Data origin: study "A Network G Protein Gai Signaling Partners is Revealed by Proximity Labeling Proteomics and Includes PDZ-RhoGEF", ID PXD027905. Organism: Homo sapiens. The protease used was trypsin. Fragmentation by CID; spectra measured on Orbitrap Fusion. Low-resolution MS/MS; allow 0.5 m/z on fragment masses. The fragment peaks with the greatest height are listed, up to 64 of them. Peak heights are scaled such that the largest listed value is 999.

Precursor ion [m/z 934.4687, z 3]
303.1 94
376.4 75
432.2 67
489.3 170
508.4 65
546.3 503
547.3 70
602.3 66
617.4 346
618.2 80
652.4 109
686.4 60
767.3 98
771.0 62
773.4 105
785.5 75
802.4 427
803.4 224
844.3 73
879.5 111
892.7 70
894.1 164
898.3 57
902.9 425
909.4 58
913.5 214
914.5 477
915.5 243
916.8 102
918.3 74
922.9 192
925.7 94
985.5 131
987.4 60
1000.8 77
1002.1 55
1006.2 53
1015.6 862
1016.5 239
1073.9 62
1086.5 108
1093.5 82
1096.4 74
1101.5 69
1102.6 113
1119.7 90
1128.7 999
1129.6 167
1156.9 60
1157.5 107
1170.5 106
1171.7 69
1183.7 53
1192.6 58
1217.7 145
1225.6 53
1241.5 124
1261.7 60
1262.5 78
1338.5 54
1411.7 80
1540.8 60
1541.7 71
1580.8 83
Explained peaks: 303.1 is y2 | 489.3 is y4 | 546.3 is y5 | 617.4 is y6 | 802.4 is y8 | 1101.5 is y11 | 1261.7 is y12 | 894.1 is y17^2+ | 686.4 is b4 | 914.5 is b6 | 1015.6 is b7 | 1183.7 is b9 | 1411.7 is b11 | 1540.8 is b12 | 771.0 is b12^2+ | 879.5 is b14^2+ | 1000.8 is b16^2+ | 1093.5 is b18^2+ | 1128.7 is b19^2+ | 785.5 is y8-NH3 | 913.5 is y9-H2O | 1119.7 is b19-H2O^2+ | 985.5 is y19-NH3^2+ or y19-H2O^2+ | 547.3 is y5 isotope | 618.2 is y6 isotope | 803.4 is y8 isotope | 915.5 is b6 isotope | 1016.5 is b7 isotope | 1541.7 is b12 isotope
Candidate peptides:
- (+229.16)-QLSQEVTPADLEC(+57.02)GLEGQAGSVQR, 0.99
Precursor mass error: -0.8 ppm | Matched intensity: 65% | Backbone bonds with an ion: 13 of 23 | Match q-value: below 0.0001 | Protein: Uncharacterized protein KIAA1671 (KIAA1671, Q9BY89) | Location: 772-795 | Protein's organism: Homo sapiens | Measured neutral mass: 2800.384 Da | Residues whose order the peaks leave open: Q1-Q4, E5-V6, P8-A9, D10-L11, L15-E16, G17-Q18, S21-V22, Q23-R24